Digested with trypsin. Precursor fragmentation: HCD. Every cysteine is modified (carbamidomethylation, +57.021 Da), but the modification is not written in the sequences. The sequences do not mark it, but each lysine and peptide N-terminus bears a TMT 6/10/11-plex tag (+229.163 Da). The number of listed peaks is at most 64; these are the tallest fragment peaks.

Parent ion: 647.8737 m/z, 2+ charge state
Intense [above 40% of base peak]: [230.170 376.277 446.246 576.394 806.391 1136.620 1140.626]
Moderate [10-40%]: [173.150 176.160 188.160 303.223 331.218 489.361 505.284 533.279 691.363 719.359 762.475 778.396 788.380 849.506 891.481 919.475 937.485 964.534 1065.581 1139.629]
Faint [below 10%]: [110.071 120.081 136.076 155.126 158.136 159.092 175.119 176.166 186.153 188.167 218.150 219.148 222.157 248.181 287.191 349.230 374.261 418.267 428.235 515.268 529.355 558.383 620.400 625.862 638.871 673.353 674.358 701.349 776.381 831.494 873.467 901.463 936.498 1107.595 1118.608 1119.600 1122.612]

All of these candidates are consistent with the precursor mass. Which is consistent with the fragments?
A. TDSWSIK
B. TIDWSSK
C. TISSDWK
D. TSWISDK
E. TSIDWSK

Final answer: A, TDSWSIK.

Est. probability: 0.95
Explained peaks: whole tag at 230.17; b2 at 446.25; y1 at 376.28; b5 at 806.39; y3 at 576.39; y5 at 849.51; b3 at 533.28; a4 at 691.36; b4 at 719.36; y2 at 489.36; b5-H2O at 788.38; b6 at 919.48; y6 at 964.53; y4 at 762.48; b1 at 331.22; a6 at 891.48; a5 at 778.40; a1 at 303.22; a3 at 505.28; precursor-H2O²⁺ at 638.87; b6-H2O at 901.46; Imm-W at 159.09; b4-H2O at 701.35; b3-H2O at 515.27; y5-H2O at 831.49; b2-H2O at 428.24; y3-H2O at 558.38